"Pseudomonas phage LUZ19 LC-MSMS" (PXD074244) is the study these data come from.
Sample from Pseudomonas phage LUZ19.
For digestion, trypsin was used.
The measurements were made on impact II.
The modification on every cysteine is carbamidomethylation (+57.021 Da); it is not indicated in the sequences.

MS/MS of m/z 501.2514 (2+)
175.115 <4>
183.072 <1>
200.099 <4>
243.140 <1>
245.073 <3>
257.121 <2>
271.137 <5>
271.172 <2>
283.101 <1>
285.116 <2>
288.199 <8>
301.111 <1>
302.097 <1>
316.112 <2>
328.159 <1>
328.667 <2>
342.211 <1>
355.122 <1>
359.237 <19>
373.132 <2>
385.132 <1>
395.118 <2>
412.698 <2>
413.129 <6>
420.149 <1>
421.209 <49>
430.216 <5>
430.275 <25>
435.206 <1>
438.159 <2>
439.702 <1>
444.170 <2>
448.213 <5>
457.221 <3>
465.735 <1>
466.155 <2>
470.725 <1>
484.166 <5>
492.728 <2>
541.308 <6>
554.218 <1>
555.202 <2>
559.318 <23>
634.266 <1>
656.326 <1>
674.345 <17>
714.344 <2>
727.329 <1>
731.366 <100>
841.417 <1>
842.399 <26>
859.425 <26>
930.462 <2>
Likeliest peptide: AAQGDEAALR
Probability correct: 0.99
PTMs: none
Matched intensity: 86%
Bonds covered: 8 of 9
Protein match: Internal virion protein (gp37, A9J7C5)
Residues: 1101-1110
Organism: Pseudomonas phage
Measured neutral mass: 1000.488 Da
Identified fragments:
b3: 271.137
y2-NH3: 271.172
y2: 288.199
int(QGD): 301.111
int(GDE): 302.097
int(DEA): 316.112
b4: 328.159
y6-H2O^2+: 328.667
y3-NH3: 342.211
y3: 359.237
int(GDEA): 373.132
y8-H2O^2+: 421.209
y8^2+: 430.216
y4: 430.275
y9-NH3^2+: 457.221
y9^2+: 465.735
y5-H2O: 541.308
b6-H2O: 554.218
b6-NH3: 555.202
y5: 559.318
y6-H2O: 656.326
y6: 674.345
y7-NH3: 714.344
y7: 731.366
y8-H2O: 841.417
y8-NH3: 842.399
y8: 859.425
y9: 930.462